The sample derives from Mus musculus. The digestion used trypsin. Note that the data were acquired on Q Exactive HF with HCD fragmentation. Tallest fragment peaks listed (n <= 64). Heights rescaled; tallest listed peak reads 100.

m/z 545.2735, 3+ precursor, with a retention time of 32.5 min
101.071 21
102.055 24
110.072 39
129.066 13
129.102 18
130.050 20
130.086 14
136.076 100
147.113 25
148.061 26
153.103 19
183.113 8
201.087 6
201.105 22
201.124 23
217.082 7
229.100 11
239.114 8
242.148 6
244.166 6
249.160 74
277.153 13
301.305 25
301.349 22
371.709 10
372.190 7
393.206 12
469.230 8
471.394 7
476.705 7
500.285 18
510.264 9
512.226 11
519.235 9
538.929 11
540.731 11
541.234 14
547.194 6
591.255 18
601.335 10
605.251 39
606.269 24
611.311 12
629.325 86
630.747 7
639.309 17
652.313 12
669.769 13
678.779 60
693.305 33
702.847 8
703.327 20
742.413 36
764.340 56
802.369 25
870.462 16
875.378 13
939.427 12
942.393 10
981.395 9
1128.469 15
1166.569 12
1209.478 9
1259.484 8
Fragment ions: {"y1": 147.113, "y4": 519.235, "y5": 606.269, "y6": 693.305, "y7": 764.340, "b4": 500.285, "b5": 629.325, "b6": 742.413, "b6++": 371.709, "b7": 870.462, "y1-H2O": 129.102, "y1-NH3": 130.086, "y3-H2O": 372.190, "y8-NH3": 875.378, "b5-H2O": 611.311, "a1": 102.055, "immonium Q": 101.071}
Proposed peptide: ERTLELQASSEQDK
Conf.: 99%
Chemical formula: C66H112N20O28 | Theoretical neutral mass: 1632.7955 Da | Intensity explained: 33% | Backbone bonds with an ion: 8 of 13 | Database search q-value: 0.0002 | Protein match: FYVE, RhoGEF and PH domain-containing protein 4 (Fgd4, Q91ZT5) | Residues: 496-509 | Protein's organism: Mus musculus | Order taken from the database: E1-L4, E11-D13